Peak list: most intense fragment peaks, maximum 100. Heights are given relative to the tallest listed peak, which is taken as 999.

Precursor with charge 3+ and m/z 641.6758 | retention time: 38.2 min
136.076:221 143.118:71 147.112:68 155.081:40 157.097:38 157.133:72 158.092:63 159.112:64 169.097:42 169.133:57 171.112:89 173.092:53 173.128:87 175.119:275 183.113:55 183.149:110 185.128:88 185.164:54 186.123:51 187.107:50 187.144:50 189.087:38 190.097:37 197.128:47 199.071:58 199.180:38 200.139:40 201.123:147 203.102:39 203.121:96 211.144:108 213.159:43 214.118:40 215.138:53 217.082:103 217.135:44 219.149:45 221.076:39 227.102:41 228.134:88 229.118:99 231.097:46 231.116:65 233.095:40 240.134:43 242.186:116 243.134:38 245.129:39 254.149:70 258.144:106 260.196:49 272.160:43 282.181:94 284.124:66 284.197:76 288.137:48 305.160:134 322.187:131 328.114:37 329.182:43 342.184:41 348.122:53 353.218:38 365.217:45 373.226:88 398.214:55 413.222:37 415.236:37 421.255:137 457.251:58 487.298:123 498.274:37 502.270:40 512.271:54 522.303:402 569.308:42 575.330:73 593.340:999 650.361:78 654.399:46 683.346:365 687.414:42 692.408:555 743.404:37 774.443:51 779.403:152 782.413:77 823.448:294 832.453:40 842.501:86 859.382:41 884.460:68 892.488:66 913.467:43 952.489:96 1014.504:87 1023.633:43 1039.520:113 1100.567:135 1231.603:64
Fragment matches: 175.119 -> y1 +R | 322.187 -> y2 +F | 421.255 -> y3 +V | 522.303 -> y4 +T | 593.340 -> y5 +A | 692.408 -> y6 +V | 823.448 -> y7 +M | 952.489 -> y8 +E | 1039.520 -> y9 +S | 242.186 -> b2 +LK | 373.226 -> b3 +M | 654.399 -> b6 +PLA | 1100.567 -> b10 | 1231.603 -> b11 +M | 158.092 -> y1-NH3 | 305.160 -> y2-NH3 | 575.330 -> y5-H2O | 143.118 -> internal VA-CO | 155.081 -> internal AT-H2O | 157.133 -> internal LA-CO | 171.112 -> internal VA | 173.092 -> internal AT | 173.128 -> internal TV-CO | 183.113 -> internal TV-H2O | 183.149 -> internal PL-CO | 185.128 -> internal LA | 189.087 -> internal ES-CO | 199.071 -> internal ES-H2O | 201.123 -> internal TV | 203.102 -> internal TE-CO | 203.121 -> internal MV-CO | 211.144 -> internal PL | 217.082 -> internal ES | 231.097 -> internal TE | 231.116 -> internal MV | 254.149 -> internal VAT-H2O | 272.160 -> internal VAT | 282.181 -> internal PLA | 342.184 -> internal MPL | 348.122 -> internal SEM | 413.222 -> internal MPLA | 512.271 -> internal PLATE
What it could be:
  LKMPLATESEMVATVFR - confident, 99%
PTMs: none | Theoretical neutral mass: 1922.0005 Da | Intensity explained: 60% | Bonds covered: 12 of 16 | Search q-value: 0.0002 | Source protein: Beta-lactamase domain protein (Cthe_1485, A3DFI5) | Residues: 301-317 | Organism: Acetivibrio thermocellus | Neutral mass: 1922.006 Da | Order not fixed by the main ion series: L1-K2, P4-A6, T7-E8

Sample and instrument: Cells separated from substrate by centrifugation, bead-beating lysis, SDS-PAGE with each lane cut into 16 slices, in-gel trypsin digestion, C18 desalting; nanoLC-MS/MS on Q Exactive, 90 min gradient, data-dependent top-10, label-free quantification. Sample details: organism: SEM1b microbial consortium (Ruminiclostridium thermocellum, Coprothermobacter proteolyticus, Methanothermobacter thermautotrophicus and others); material: cells from culture; medium: spruce cellulose medium; time: 13 h. Digestion enzyme: trypsin. These are HCD spectra acquired on Q Exactive.